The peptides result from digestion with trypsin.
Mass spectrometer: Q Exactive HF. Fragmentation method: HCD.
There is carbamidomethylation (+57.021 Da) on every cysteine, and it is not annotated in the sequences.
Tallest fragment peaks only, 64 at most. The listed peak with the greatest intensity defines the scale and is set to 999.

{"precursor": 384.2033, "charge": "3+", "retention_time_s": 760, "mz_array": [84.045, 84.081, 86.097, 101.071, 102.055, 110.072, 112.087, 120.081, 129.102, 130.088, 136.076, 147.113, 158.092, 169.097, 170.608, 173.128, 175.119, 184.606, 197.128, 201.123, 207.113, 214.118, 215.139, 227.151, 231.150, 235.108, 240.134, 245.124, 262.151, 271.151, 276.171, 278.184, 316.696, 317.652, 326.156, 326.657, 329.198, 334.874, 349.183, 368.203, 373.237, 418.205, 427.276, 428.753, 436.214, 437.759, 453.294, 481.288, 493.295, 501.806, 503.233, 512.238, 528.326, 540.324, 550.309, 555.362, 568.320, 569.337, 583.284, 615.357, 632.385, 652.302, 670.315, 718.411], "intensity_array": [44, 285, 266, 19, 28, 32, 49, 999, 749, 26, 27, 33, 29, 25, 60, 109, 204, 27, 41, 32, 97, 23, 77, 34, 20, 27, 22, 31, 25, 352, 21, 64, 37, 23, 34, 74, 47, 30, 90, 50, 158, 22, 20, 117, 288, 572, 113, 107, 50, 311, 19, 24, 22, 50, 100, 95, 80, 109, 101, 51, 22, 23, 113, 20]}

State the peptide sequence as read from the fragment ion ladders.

The precursor sits at m/z 384.2033 with charge 3+, so the neutral mass is 1149.588 Da.

Starting from water plus a proton (19.018), the y series reads from the C-terminus:
y1 175.119: +156.101 = R
y2 262.151: +87.032 = S
y3 349.183: +87.032 = S
y4 436.214: +87.031 = S
y5 583.284: +147.070 = F
y6 670.315: +87.031 = S
Between the last y ion and the whole peptide (MH+): 480.28 = an open gap

Reading from the N-terminal end, the b series starts at a proton (1.007):
b? 271.151: +270.144 = tentatively N + R, order unknown
b? 368.203: +97.052 = P
b? 481.288: +113.085 = L/I
b? 568.320: +87.032 = S

Result: {270.144}PLSFSSSR, incomplete where a mass is shown. Any L could be I.

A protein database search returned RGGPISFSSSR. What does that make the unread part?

270.144 Da is RGG, whose residues add up to 270.144.
Calculated mass 1149.589 Da; observed 1149.588 Da.

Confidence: very high, 99%
Identified fragments:
- 175.119: y1
- 262.151: y2
- 349.183: y3
- 436.214: y4
- 583.284: y5
- 670.315: y6
- 271.151: b3
- 368.203: b4
- 184.606: b4^2
- 481.288: b5
- 568.320: b6
- 158.092: y1-NH3
- 245.124: y2-NH3
- 418.205: y4-H2O
- 652.302: y6-H2O
- 326.657: y6-H2O^2
- 550.309: b6-H2O
- 453.294: a5
- 540.324: a6
- 173.128: int. IS-CO
- 201.123: int. IS
- 207.113: int. SF-CO
- 235.108: int. SF
- 86.097: L/I immonium
- 112.087: R-NH3 immonium
- 120.081: F immonium